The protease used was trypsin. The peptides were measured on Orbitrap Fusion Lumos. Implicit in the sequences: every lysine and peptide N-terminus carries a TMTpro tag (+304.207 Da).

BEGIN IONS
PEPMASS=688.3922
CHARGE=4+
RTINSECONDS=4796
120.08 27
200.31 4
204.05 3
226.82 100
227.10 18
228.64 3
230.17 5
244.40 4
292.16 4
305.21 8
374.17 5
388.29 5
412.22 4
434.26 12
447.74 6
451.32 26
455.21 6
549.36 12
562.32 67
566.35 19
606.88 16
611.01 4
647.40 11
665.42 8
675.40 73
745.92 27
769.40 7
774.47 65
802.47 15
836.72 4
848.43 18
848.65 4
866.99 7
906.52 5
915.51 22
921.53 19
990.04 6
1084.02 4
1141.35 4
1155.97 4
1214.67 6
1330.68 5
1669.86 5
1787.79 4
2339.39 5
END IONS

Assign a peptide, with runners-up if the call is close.
1. EQIVFPEIN[Deamidated]YDKVDK [95%]

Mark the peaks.
675.40	b3
562.32	b2
774.47	b4
745.92	y7^2+
120.08	Imm-F
451.32	y1
915.51	y10^2+
566.35	y2
921.53	b5
227.10	internal PE
606.88	y5^2+
802.47	y8^2+
549.36	y4^2+
434.26	b1
647.40	a3
665.42	y3
305.21	intact tag
866.99	y9^2+
455.21	internal PEIN[Deamidated]
374.17	internal FPE

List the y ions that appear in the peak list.
y1, y2, y3, y4, y5, y7, y8, y9 and y10.